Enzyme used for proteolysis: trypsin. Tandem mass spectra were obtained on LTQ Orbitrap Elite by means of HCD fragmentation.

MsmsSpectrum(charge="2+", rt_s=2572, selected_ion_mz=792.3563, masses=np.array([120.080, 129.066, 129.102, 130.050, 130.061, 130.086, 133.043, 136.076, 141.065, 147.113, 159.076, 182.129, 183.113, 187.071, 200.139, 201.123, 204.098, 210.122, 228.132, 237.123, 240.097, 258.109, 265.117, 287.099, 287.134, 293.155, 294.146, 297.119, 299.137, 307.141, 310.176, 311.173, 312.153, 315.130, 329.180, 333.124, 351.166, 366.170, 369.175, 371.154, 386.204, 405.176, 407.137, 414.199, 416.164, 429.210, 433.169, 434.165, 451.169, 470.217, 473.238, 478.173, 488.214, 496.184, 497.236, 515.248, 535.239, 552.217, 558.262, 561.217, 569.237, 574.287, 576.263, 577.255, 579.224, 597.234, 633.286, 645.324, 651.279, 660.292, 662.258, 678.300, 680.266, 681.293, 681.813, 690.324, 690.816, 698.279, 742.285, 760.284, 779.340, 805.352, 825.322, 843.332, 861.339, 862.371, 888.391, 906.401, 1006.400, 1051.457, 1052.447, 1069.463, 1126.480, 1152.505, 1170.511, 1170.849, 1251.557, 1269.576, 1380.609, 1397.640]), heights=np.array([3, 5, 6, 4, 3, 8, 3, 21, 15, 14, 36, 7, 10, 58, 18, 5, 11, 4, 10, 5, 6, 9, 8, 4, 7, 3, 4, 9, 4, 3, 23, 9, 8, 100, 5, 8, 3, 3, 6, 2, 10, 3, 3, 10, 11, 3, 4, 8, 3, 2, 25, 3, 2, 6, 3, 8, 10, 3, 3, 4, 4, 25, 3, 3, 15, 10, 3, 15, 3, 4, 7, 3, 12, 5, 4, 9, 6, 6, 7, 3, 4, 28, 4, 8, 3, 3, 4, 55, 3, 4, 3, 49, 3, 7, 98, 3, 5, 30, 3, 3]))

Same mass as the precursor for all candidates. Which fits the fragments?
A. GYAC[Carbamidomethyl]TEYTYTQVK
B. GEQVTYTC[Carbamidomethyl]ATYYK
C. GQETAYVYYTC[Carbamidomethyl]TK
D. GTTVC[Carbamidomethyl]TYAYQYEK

B = GEQVTYTC[Carbamidomethyl]ATYYK. Totals of matched b and y ions: 1 for A, 17 for B, 3 for C and 2 for D.

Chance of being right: 99%
Annotation: 315.130: b3; 1170.511: y9; 187.071: b2; 906.401: y7; 1069.463: y8; 159.076: a2; 1269.576: y10; 805.352: y6; 473.238: y3; 574.287: y4; 310.176: y2; 136.076: immonium Y; 200.139: internal-QV-CO; 645.324: y5; 147.113: y1; 535.239: y8++; 414.199: b4; 386.204: a4; 183.113: internal-VT-H2O; 228.132: internal-QV; 297.119: b3-H2O; 258.109: internal-EQ; 311.173: internal-QVT-H2O; 690.324: y11-H2O++; 515.248: b5; 333.124: internal-TC[Carbamidomethyl]A; 130.086: y1-NH3; 265.117: internal-TY; 1152.505: y9-H2O; 287.134: a3; 240.097: internal-EQ-H2O; 690.816: y11-NH3++; 496.184: internal-YTC[Carbamidomethyl]A; 129.102: y1-H2O; 237.123: internal-TY-CO; 329.180: internal-QVT; 201.123: internal-VT; 1251.557: y10-H2O; 888.391: y7-H2O; 1051.457: y8-H2O; 660.292: b6-H2O; 133.043: immonium C(cam); 497.236: b5-H2O; 1380.609: y11-NH3; 1052.447: y8-NH3; 1397.640: y11; 678.300: b6